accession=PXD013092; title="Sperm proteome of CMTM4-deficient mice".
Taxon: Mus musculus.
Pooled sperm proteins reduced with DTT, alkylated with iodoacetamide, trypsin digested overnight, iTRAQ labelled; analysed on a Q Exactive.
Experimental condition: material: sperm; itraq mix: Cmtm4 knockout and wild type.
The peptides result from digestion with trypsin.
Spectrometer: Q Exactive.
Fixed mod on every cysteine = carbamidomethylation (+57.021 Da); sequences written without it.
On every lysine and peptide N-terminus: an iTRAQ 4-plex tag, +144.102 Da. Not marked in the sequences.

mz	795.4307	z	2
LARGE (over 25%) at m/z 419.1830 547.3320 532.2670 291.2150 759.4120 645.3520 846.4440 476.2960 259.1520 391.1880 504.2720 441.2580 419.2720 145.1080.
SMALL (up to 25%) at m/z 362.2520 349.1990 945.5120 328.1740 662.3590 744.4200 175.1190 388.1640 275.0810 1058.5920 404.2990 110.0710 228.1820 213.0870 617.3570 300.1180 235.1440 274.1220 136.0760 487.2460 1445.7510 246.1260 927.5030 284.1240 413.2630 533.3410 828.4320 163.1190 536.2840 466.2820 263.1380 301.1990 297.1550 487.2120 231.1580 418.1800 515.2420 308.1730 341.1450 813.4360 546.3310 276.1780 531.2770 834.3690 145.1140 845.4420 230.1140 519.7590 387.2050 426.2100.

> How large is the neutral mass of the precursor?
Result 1588.847 Da; calc: (m/z − 1.00728) × 2.

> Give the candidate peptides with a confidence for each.
NCIIVSPDAGGAK
Estimated confidence: 99%
Close rivals: n/a

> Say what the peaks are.
419.1830 is b2, 547.3320 is y5, 532.2670 is b3, 291.2150 is y1, 759.4120 is y7, 645.3520 is b4, 846.4440 is y8, 476.2960 is y4, 259.1520 is b1, 391.1880 is a2, 504.2720 is a3, 419.2720 is y3, 145.1080 is tag ion, 362.2520 is y2, 945.5120 is y9, 662.3590 is y6, 744.4200 is b5, 1058.5920 is y10, 213.0870 is internal PD, 617.3570 is a4, 300.1180 is internal SPD, 274.1220 is internal CI, 246.1260 is internal CI-CO, 927.5030 is y9-H2O, 284.1240 is internal PDA, 828.4320 is y8-H2O, 231.1580 is a1, 515.2420 is b3-NH3, 341.1450 is internal PDAG, 813.4360 is b6-H2O, 387.2050 is internal CII